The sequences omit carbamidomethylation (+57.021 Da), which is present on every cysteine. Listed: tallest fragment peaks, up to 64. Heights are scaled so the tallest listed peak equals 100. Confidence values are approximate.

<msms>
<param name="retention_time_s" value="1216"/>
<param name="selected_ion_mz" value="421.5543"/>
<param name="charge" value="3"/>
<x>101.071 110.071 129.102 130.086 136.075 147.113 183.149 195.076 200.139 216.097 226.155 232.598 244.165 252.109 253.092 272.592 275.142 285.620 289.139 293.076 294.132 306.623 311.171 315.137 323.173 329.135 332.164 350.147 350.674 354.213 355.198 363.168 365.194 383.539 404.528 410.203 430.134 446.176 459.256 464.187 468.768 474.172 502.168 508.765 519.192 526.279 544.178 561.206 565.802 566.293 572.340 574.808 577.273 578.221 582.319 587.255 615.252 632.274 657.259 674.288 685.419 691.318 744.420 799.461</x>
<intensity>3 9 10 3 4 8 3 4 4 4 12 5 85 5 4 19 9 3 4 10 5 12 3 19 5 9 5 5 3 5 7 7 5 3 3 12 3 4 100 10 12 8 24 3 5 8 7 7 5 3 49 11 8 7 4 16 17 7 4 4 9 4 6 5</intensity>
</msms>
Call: NPDHNLLSQPK
Confidence: 0.99
Alternatives: none
Explained intensity: 63%
Bond coverage: 9 of 10
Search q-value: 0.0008
Fragment assignments:
  459.256 y4
  244.165 y2
  572.340 y5
  226.155 y2-H2O
  468.768 y8^2
  574.808 y10^2
  464.187 b4
  129.102 y1-H2O
  110.071 imm H
  685.419 y6
  577.273 int PDHNL
  526.279 y9^2
  147.113 y1
  355.198 y3-NH3
  561.206 b5-NH3
  350.147 int PDH
  799.461 y7
  252.109 int HN
  232.598 b4^2
  565.802 y10-H2O^2
  354.213 y3-H2O
  365.194 int HNL
  674.288 b6-NH3
  691.318 b6
  446.176 b4-H2O
  216.097 int SQ
  195.076 b2-NH3
  253.092 int DH
  566.293 y10-NH3^2
  130.086 y1-NH3
  101.071 imm Q
  383.539 y10^3

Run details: Experimental condition: run type: standard; material: synthetic tryptic peptide pool. Acquisition details: instrument Orbitrap Fusion ETD, fragmentation HCD. Source: synthetic peptides.